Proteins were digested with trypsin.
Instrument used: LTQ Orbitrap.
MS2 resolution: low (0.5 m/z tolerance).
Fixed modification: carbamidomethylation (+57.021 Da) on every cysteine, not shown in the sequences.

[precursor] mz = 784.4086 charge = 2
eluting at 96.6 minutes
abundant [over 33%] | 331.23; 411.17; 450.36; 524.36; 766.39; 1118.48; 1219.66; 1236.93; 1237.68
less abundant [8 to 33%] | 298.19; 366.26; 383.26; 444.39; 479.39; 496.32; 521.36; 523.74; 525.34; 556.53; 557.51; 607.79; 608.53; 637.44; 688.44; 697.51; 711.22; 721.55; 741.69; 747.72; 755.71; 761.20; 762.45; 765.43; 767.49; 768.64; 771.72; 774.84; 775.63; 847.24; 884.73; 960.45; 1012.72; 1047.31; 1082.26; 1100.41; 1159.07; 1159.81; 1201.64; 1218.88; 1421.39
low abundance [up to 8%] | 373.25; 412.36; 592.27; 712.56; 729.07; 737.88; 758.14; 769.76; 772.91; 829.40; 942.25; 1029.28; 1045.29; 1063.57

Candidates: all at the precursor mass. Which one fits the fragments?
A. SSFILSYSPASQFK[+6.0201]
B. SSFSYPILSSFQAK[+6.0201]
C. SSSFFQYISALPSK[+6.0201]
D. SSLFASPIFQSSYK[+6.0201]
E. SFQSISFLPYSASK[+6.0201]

Answer: C

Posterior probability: 0.95
Marked peaks: 450.36 y4, 521.36 y5, 608.53 y6, 721.55 y7, 884.73 y8, 1012.72 y9, 1159.81 y10, 697.51 y12++, 556.53 b5, 847.24 b7, 960.45 b8, 1118.48 b10, 829.40 b7-H2O